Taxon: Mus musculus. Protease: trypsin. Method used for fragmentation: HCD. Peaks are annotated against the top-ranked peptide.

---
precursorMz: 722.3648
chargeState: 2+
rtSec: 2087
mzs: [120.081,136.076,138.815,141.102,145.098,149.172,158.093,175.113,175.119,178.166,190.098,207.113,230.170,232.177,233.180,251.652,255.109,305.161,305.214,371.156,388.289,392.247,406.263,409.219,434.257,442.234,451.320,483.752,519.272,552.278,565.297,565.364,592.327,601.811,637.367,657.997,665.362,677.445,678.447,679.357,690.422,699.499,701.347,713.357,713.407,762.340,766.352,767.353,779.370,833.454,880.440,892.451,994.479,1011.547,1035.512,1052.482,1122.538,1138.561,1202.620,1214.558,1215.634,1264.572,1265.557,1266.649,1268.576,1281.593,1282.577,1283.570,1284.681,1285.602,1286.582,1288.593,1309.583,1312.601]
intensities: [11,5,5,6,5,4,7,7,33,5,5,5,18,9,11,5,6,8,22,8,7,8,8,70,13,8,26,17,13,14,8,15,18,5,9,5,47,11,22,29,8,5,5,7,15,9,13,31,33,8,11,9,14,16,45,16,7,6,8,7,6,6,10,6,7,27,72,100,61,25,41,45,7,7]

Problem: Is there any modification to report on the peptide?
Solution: Yes, the peptide bears a TMTpro tag on the N-terminus and carbamidomethylation on C2.

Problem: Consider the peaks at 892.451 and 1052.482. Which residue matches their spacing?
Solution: Subtraction gives 160.031, which matches the residue mass of cysteine (C) with carbamidomethylation (160.031).

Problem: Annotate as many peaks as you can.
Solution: y1 +R 175.12 | y3 +SF 409.22 | y7 779.37 | y8 +L 892.45 | y9 +C(+57.02) 1052.48 | b1 +(+304.21)-S 392.25 | b2 +C(+57.02) 552.28 | b3 +L 665.36 | b5 +PA 833.45 | b7 +SD 1035.51 | b8 +S 1122.54 | y1-NH3 158.09 | y2-NH3 305.16 | y7-NH3 762.34 | a3 637.37 | p-H2O²⁺ 713.36 | int(PASD) 371.16 | imm F 120.08 | tag ion 305.21

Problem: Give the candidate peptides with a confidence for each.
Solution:
1. (+304.21)-SC(+57.02)LPASDSFR: 99%

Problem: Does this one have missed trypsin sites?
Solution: No site was missed.

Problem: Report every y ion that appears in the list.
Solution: y1, y3, y7, y8 and y9.